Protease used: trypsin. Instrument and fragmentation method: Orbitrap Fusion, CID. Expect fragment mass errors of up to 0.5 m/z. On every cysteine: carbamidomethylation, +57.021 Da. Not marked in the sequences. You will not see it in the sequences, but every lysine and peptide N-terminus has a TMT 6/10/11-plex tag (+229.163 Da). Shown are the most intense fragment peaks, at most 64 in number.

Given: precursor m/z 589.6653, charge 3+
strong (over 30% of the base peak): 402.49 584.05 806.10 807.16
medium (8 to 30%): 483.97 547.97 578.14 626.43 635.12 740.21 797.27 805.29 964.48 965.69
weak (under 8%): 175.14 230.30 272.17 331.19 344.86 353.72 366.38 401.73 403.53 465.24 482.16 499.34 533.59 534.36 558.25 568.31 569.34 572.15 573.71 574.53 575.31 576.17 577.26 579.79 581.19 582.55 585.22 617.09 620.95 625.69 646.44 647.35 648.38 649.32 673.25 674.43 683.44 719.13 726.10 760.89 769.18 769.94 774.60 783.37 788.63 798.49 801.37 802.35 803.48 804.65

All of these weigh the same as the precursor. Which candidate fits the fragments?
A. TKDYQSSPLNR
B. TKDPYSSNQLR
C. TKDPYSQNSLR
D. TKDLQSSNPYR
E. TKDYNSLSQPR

Option A.

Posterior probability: 90%
Could also be: TKDYTNSPLNR (confidence 10%)
Peak annotations (first sequence):
b3^2 or y3: 402.49
parent-H2O^3: 584.05
b10^2: 797.27
y8: 964.48
b7^2: 635.12
b5^2: 547.97
b9^2: 740.21
b4^2: 483.97
y6: 673.25
y4: 499.34
y10^2: 719.13
y7: 801.37
b1: 331.19
y7 M+1: 802.35